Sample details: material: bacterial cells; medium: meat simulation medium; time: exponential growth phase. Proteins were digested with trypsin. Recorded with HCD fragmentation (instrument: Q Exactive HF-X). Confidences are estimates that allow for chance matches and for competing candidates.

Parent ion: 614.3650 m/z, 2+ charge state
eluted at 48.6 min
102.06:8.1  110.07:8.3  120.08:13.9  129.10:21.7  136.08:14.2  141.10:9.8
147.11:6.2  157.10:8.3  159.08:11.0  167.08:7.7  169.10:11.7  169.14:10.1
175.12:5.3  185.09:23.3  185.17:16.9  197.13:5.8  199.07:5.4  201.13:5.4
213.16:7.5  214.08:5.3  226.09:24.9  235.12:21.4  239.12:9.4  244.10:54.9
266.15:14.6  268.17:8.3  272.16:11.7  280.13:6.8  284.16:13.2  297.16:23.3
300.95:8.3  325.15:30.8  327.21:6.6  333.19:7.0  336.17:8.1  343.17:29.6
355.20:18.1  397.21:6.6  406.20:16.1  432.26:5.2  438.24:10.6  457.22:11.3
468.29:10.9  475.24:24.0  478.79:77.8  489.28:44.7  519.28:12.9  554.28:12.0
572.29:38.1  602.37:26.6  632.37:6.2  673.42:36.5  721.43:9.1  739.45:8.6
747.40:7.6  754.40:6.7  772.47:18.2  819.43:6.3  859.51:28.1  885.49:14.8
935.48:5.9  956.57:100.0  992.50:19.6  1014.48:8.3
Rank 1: TGIPSVALGVASR
Match probability: 0.99
Modified residues: none; Molecular formula: C53H94N16O17; Theoretical neutral mass: 1226.6983 Da; Error: +14.0 ppm; Matched intensity: 38%; Backbone bonds with an ion: 8 of 12
Fragment annotation: b2 at 159.08, y1 at 175.12, internal PSV-H2O at 266.15, internal GIP at 268.17, b3 at 272.16, internal PSV at 284.16, y3 at 333.19, internal GIPS at 355.20, y4 at 432.26, b5-H2O at 438.24, internal PSVAL at 468.29, y10^2 at 478.79, y5 at 489.28, y6 at 602.37, b8-H2O at 721.43, b8 at 739.45, y9 at 859.51, y10 at 956.57
Likely also present: KLPAVETLGSTDIIGSDK [z=3] - y1 at 147.11, y4 at 406.20, y5 at 519.28, y6 at 632.37, y7 at 747.40, y9 at 935.48, y10 at 992.50